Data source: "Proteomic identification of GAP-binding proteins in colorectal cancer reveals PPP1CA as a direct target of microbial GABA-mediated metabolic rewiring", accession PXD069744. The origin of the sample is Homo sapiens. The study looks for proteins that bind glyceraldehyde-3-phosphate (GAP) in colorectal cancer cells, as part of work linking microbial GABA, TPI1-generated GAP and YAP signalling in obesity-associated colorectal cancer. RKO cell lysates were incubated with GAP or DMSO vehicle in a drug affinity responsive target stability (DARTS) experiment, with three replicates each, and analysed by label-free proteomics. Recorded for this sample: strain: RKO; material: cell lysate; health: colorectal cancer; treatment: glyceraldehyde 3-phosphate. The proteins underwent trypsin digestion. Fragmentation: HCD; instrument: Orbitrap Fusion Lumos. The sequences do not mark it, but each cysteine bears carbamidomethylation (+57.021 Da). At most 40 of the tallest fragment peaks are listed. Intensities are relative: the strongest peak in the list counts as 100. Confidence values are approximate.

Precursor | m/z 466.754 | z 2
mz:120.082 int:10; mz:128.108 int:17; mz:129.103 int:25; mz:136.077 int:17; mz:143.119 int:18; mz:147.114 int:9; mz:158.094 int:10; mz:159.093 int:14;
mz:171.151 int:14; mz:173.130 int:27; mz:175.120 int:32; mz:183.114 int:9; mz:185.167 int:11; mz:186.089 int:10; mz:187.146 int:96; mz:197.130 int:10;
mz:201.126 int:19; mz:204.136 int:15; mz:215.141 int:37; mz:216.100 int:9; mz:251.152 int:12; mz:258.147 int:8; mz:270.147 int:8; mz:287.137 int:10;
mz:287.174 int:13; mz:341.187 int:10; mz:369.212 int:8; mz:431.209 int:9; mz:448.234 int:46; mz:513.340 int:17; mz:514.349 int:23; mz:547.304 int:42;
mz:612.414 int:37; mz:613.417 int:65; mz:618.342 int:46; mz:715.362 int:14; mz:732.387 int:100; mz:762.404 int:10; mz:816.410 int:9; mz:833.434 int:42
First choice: VTNAVSWR [firm]
Chemical formula: C41H65N13O12
Calculated monoisotopic mass: 931.4876 Da
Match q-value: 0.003
Neutral mass: 931.493 Da
Termini: one end was not made by the enzyme
Residues whose order the peaks leave open: S6-W7
Labelled peaks: y1-NH3 = 158.094; imm(W) = 159.093; a2 = 173.130; y1 = 175.120; b2-H2O = 183.114; internal NA = 186.089; b2 = 201.126; internal TN = 216.100; internal AVS = 258.147; internal TNA = 287.137; a3 = 287.174; y3-NH3 = 431.209; y3 = 448.234; y4 = 547.304; y5 = 618.342; y6-NH3 = 715.362; y6 = 732.387; y7-NH3 = 816.410; y7 = 833.434